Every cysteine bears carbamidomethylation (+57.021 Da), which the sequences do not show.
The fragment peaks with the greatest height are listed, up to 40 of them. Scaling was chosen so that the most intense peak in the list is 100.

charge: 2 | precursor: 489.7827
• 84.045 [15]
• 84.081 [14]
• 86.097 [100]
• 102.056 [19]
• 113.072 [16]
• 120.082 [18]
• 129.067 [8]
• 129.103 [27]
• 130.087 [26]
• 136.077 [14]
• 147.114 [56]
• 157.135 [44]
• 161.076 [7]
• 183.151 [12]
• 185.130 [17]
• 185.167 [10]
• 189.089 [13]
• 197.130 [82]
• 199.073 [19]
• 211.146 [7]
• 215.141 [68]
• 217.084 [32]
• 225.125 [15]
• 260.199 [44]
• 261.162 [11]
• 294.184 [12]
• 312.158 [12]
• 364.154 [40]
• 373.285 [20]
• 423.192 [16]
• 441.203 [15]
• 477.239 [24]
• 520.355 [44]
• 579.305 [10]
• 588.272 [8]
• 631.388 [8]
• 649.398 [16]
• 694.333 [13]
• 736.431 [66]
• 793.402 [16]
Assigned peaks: 147.114 is y1 +K; 260.199 is y2 +I; 373.285 is y3 +L; 520.355 is y4 +F; 649.398 is y5 +E; 736.431 is y6 +S; 129.103 is y1-H2O; 130.087 is y1-NH3; 631.388 is y5-H2O; 225.125 is b2-H2O; 312.158 is b3-H2O; 441.203 is b4-H2O; 588.272 is b5-H2O; 102.056 is a1; 215.141 is a2; 189.089 is SE-CO internal; 199.073 is SE-H2O internal; 217.084 is SE internal; 261.162 is FL internal; 364.154 is SEF internal; 477.239 is LSEF internal; 84.045 is Imm-E-H2O; 84.081 is Imm-K-NH3; 86.097 is Imm-L/I; 120.082 is Imm-F
Best hit: ELSEFLIK
How sure: 99%
Modified residues: none
Precursor mass error: +7.7 ppm
Matched intensity: 72%
Taxon: Saccharomyces cerevisiae
Neutral mass: 977.551 Da
Residues whose order the peaks leave open: E1-L2

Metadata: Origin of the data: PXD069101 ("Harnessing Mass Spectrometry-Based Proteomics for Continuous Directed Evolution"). Taxonomy: Saccharomyces cerevisiae. Sample details: method: nano C18 LC, Orbitrap Fusion DDA, label-free. Cleavage enzyme: trypsin. The data were collected using HCD fragmentation.